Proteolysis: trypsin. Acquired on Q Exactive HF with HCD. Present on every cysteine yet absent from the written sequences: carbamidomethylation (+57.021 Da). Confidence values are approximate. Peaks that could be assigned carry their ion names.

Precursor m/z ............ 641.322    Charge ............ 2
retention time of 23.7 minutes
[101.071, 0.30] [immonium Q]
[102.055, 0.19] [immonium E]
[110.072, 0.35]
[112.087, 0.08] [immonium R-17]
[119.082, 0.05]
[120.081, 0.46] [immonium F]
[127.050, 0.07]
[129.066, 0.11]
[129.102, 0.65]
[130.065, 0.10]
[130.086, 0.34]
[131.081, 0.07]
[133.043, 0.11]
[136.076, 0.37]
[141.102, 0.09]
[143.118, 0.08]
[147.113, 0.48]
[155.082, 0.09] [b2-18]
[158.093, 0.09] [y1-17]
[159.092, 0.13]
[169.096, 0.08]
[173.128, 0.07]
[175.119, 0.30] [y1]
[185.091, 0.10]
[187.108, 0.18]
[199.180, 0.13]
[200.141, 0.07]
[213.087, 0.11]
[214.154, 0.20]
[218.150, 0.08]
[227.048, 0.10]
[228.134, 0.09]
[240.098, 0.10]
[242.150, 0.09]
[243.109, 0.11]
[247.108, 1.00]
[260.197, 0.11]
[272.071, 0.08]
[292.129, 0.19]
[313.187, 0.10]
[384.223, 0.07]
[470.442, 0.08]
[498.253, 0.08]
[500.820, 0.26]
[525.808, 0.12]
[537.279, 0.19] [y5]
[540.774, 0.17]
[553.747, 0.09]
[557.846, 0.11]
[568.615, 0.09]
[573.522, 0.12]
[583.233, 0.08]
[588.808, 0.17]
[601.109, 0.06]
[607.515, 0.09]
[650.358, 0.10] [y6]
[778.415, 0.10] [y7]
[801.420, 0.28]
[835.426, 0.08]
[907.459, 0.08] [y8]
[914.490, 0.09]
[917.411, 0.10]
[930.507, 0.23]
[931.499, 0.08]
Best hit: ATTTEQLGFTGR (confidence 0.85)
Calculated mass: 1280.6361 Da | Explained intensity: 19% | Bonds covered: 5 of 11 | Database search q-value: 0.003